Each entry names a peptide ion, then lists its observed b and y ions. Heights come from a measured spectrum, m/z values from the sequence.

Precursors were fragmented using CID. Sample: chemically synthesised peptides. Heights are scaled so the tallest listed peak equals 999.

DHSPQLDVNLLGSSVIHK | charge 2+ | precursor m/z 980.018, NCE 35
284.172 16 y2
340.125 108 b3
397.256 51 y3
437.178 13 b4
496.324 34 y4
534.314 10 y10²⁺
560.275 31 b10²⁺
565.237 26 b5
583.356 74 y5
583.848 74 y11²⁺
616.817 30 b11²⁺
641.362 7 y12²⁺
645.328 17 b12²⁺
670.388 62 y6
678.321 90 b6
697.904 25 y13²⁺
727.410 360 y7
732.360 43 b14²⁺
761.933 23 y14²⁺
793.348 225 b7
810.459 412 y15²⁺
840.494 195 y8
853.975 735 y16²⁺
892.416 167 b8
906.966 289 b17²⁺
922.505 893 y17²⁺
953.578 119 y9
1006.459 56 b9
1067.621 192 y10
1119.543 119 b10
1166.689 403 y11
1232.627 318 b11
1281.716 364 y12
1289.648 50 b12
1376.680 65 b13
1394.800 135 y13
1463.713 26 b14
1522.859 51 y14
1562.781 38 b15
1619.911 999 y15
1675.865 249 b16
1812.924 13 b17
1844.002 7 y17

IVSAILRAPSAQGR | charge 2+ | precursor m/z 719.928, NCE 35
213.160 47 b2
232.140 34 y2
300.192 67 b3
343.683 97 y7²⁺
360.199 35 y3
371.229 126 b4
377.253 17 b7²⁺
421.733 62 y8²⁺
431.236 57 y4
461.298 44 b9²⁺
478.275 78 y9²⁺
484.313 144 b5
518.268 83 y5
534.817 44 y10²⁺
540.332 37 b11²⁺
570.336 138 y11²⁺
597.397 162 b6
604.362 52 b12²⁺
613.852 190 y12²⁺
615.321 699 y6
663.386 182 y13²⁺
686.358 999 y7
753.498 458 b7
824.535 308 b8
842.459 37 y8
921.588 64 b9
955.543 30 y9
1008.620 101 b10
1068.627 7 y10
1079.657 175 b11
1139.664 14 y11
1207.716 174 b12
1226.696 17 y12
1264.737 245 b13

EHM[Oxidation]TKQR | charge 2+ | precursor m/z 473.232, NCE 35
175.119 125 y1
258.100 35 b4²⁺
267.109 190 b2
303.178 174 y2
322.147 110 b5²⁺
340.181 84 y5²⁺
386.176 66 b6²⁺
408.711 999 y6²⁺
414.144 141 b3
431.272 132 y3
515.192 39 b4
532.320 201 y4
643.287 60 b5
679.356 376 y5
771.345 57 b6
816.414 77 y6

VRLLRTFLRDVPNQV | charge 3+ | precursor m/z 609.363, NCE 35
185.134 1 b3²⁺
246.145 19 y2
256.177 23 b2
319.727 84 b5²⁺
360.188 41 y3
369.261 8 b3
370.250 30 b6²⁺
414.222 3 y7²⁺
443.785 18 b7²⁺
457.241 246 y4
482.345 24 b4
500.327 47 b8²⁺
544.298 16 y9²⁺
556.309 999 y5
578.377 168 b9²⁺
594.822 155 y10²⁺
635.891 659 b10²⁺
638.446 8 b5
671.336 30 y6
672.873 8 y11²⁺
685.425 138 b11²⁺
729.415 37 y12²⁺
733.951 75 b12²⁺
739.494 6 b6
785.957 270 y13²⁺
790.973 104 b13²⁺
827.437 18 y7
855.002 71 b14²⁺
864.007 15 y14²⁺
886.562 3 b7
940.521 8 y8
999.646 26 b8
1087.589 13 y9
1155.747 1 b9
1188.637 26 y10

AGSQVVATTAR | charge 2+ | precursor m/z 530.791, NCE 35
175.119 15 y1
216.098 43 b3
246.156 51 y2
260.148 3 y5²⁺
309.682 9 y6²⁺
344.156 66 b4
347.204 151 y3
359.216 3 y7²⁺
443.225 349 b5
448.251 296 y4
466.762 120 y9²⁺
495.272 12 y10²⁺
519.289 516 y5
542.293 193 b6
613.330 159 b7
618.357 999 y6
714.378 69 b8
717.425 305 y7
815.426 29 b9
845.484 24 y8
886.463 15 b10
932.516 7 y9
989.537 2 y10